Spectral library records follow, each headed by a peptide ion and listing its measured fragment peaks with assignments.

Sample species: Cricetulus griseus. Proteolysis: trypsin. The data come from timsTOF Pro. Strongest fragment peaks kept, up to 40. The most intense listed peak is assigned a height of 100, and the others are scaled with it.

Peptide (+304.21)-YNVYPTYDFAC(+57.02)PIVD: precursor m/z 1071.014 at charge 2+
120.082 [24.99] (immonium F)
136.077 [57.42] (immonium Y)
183.151 [52.59] (int(PI-28))
191.121 [5.29]
199.109 [5.09] (int(PT))
211.144 [17.32] (int(PI))
237.127 [4.50]
251.250 [15.16]
255.254 [17.30]
259.266 [21.92]
263.279 [19.56]
265.286 [22.27]
341.218 [5.38]
344.162 [3.45]
371.176 [5.62] (int(C(+57.02)PI))
442.235 [3.85]
443.251 [29.37] (y4)
444.249 [3.75]
470.245 [5.87] (int(C(+57.02)PIV))
477.197 [16.02] (int(PTYD))
582.314 [3.71] (b2)
596.279 [3.78]
603.280 [11.10] (y5)
677.291 [4.11]
681.389 [20.54] (b3)
696.306 [5.19]
734.359 [3.65]
764.329 [4.49]
844.452 [100.00] (b4)
855.334 [7.37]
1043.561 [5.67]
1187.616 [13.65] (b7-18)
1205.621 [3.93] (b7)
1320.653 [29.20] (b8)
1439.733 [6.70]
1468.710 [15.00]
1538.743 [24.12] (b10)
1607.816 [5.70]
1698.782 [5.44] (b11)
2139.172 [7.81]
Certainty: very high

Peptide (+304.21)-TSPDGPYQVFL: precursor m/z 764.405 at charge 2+
101.072 [10.53] (immonium Q)
110.080 [6.41]
120.082 [73.88] (immonium F)
136.077 [22.33] (immonium Y)
138.081 [7.25]
175.129 [8.20]
195.093 [8.76]
229.094 [10.47]
253.237 [60.69]
255.247 [67.04]
259.260 [63.96]
261.269 [68.95]
263.278 [65.48]
265.282 [64.65]
287.192 [6.71]
309.160 [9.77]
315.179 [10.33]
317.184 [11.77]
343.202 [8.50]
365.229 [7.34]
369.178 [6.75]
397.165 [7.87]
406.260 [8.66] (b1)
465.231 [19.68]
475.288 [7.81] (b2-18)
493.290 [19.76] (b2)
625.334 [8.79]
646.410 [11.47]
705.372 [27.56] (b4)
735.386 [8.89]
759.454 [12.78]
762.394 [100.00] (b5)
777.350 [9.28]
789.385 [6.40]
820.472 [7.40]
859.460 [31.40] (b6)
860.433 [10.68]
995.521 [9.08]
1009.559 [6.51]
1022.513 [39.11] (b7)
Certainty: very high